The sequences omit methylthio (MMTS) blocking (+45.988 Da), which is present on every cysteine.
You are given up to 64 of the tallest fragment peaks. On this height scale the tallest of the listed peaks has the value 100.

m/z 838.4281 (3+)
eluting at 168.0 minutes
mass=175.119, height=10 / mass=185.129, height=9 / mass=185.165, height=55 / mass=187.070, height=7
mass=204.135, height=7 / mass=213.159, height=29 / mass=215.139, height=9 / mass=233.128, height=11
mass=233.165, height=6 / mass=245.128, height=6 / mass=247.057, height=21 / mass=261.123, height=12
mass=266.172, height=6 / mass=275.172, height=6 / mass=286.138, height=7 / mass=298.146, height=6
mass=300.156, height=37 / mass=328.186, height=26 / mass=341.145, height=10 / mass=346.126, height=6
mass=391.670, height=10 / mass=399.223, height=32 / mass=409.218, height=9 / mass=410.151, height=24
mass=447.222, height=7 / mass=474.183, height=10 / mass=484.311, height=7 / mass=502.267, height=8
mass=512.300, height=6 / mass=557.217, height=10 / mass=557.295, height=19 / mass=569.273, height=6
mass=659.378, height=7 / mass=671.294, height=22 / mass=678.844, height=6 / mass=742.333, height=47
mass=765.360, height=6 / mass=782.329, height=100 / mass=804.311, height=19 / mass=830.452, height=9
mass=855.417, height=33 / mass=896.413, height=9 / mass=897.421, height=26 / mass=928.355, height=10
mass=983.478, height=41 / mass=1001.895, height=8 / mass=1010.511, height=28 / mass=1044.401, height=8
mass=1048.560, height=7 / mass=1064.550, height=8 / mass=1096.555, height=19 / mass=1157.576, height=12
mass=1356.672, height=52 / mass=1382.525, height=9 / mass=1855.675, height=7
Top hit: AKELDPENIFPYIQLACLAYR
Confidence: probable, 90%
Mods: only the fixed ones | Molecular formula: C115H177N27O32S2 | Share of listed intensity explained: 38% | Bond coverage: 11 of 20 | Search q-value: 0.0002 | Source protein: Mitochondrial import receptor subunit TOM70 (TOM70, P07213) | Residues: 423-443 | Precursor neutral mass: 2512.262 Da | Order not shown by the fragments: A1-D5, P6-N8, P11-Y12, C17-L18, A19-Y20
Interpreted peaks:
mass=175.119, height=10 "y(1)" / mass=185.129, height=9 "?" / mass=185.165, height=55 "?" / mass=187.070, height=7 "?"
mass=204.135, height=7 "?" / mass=213.159, height=29 "?" / mass=215.139, height=9 "?" / mass=233.128, height=11 "?"
mass=233.165, height=6 "?" / mass=245.128, height=6 "?" / mass=247.057, height=21 "?" / mass=261.123, height=12 "?"
mass=266.172, height=6 "?" / mass=275.172, height=6 "?" / mass=286.138, height=7 "?" / mass=298.146, height=6 "?"
mass=300.156, height=37 "?" / mass=328.186, height=26 "?" / mass=341.145, height=10 "internal PEN" / mass=346.126, height=6 "?"
mass=391.670, height=10 "?" / mass=399.223, height=32 "?" / mass=409.218, height=9 "y(3)" / mass=410.151, height=24 "?"
mass=447.222, height=7 "?" / mass=474.183, height=10 "?" / mass=484.311, height=7 "?" / mass=502.267, height=8 "internal PYIQ"
mass=512.300, height=6 "?" / mass=557.217, height=10 "?" / mass=557.295, height=19 "b(5)" / mass=569.273, height=6 "?"
mass=659.378, height=7 "?" / mass=671.294, height=22 "y(5)" / mass=678.844, height=6 "y(11)^2" / mass=742.333, height=47 "y(6)"
mass=765.360, height=6 "b(7)-18" / mass=782.329, height=100 "?" / mass=804.311, height=19 "?" / mass=830.452, height=9 "?"
mass=855.417, height=33 "y(7)" / mass=896.413, height=9 "?" / mass=897.421, height=26 "b(8)" / mass=928.355, height=10 "?"
mass=983.478, height=41 "y(8)" / mass=1001.895, height=8 "?" / mass=1010.511, height=28 "b(9)" / mass=1044.401, height=8 "?"
mass=1048.560, height=7 "?" / mass=1064.550, height=8 "?" / mass=1096.555, height=19 "y(9)" / mass=1157.576, height=12 "b(10)"
mass=1356.672, height=52 "y(11)" / mass=1382.525, height=9 "?" / mass=1855.675, height=7 "?"

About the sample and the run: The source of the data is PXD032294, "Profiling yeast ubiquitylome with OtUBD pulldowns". Sample origin: Saccharomyces cerevisiae. Protein digestion was performed with trypsin. Recorded on Q Exactive.